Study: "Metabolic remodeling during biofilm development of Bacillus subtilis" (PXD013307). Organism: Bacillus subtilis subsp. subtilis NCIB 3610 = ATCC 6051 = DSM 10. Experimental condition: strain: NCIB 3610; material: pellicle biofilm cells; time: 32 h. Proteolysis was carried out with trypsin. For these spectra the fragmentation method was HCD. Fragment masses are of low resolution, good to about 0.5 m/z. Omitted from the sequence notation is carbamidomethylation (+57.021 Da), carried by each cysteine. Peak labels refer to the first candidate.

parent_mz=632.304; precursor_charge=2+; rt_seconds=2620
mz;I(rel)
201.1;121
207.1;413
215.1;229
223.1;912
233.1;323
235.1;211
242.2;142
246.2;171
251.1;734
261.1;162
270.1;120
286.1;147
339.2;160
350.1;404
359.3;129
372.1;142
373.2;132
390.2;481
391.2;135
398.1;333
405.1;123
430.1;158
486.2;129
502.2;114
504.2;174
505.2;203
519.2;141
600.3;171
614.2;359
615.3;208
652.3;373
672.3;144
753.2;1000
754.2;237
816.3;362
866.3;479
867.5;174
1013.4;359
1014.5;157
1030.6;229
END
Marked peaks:
753.2 y7
223.1 a2
251.1 b2
390.2 y4
866.3 y8
652.3 y6
1013.4 y9
398.1 b3
233.1 b2-18
754.2 y7 isotope
505.2 y5
867.5 y8 isotope
246.2 y2
1014.5 y9 isotope
286.1 y3-17
372.1 y4-18
391.2 y4 isotope
Plausible peptides:
1. SYFITFDSGAR - 0.99
Molecular formula: C58H82N14O18 | Cleavages seen: 7 of 10 | Protein: Uncharacterized protein YyaH (yyaH, P37516) | Location: 41-51 | Measured neutral mass: 1262.593 Da | Stretches of unproven order: S1-Y2, S8-G9, A10-R11